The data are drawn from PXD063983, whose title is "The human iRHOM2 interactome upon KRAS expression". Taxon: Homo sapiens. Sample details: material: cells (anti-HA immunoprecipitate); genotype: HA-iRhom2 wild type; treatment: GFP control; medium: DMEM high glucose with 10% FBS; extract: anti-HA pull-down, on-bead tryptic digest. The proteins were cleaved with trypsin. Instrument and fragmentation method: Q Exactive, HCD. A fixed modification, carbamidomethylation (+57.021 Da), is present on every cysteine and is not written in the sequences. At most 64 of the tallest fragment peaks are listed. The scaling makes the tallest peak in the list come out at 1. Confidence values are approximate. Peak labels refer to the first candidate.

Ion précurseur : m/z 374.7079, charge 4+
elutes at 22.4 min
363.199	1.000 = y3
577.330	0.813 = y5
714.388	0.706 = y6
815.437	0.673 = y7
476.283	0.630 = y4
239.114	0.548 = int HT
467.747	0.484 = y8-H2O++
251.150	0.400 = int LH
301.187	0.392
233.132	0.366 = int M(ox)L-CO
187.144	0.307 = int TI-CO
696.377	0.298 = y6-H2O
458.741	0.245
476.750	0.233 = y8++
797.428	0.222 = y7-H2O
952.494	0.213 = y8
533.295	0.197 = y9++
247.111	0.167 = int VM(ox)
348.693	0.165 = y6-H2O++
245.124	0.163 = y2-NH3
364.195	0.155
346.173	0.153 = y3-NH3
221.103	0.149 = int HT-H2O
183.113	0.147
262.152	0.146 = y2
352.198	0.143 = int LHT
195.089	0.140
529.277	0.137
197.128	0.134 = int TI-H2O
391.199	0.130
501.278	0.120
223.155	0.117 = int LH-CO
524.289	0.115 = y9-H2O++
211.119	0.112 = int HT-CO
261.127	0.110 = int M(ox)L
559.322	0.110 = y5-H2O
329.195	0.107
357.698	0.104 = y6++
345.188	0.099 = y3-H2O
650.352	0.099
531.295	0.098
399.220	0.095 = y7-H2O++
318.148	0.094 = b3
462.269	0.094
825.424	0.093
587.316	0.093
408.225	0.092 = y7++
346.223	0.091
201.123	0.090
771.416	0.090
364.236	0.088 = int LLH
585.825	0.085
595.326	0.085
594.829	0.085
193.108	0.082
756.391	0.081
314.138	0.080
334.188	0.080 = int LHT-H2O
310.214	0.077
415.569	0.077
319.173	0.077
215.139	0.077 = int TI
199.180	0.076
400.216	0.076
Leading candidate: AVM(ox)LLHTHTITSR (99%)
Mods: oxidation on M3
Molecular formula: C64H110N20O19S
Monoisotopic mass: 1494.7977 Da
Intensity explained: 75%
Backbone bonds with an ion: 9 of 12
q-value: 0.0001
Source protein: Stalled ribosome sensor GCN1 (GCN1, Q92616)
Residues: 950-962
Precursor neutral mass: 1494.802 Da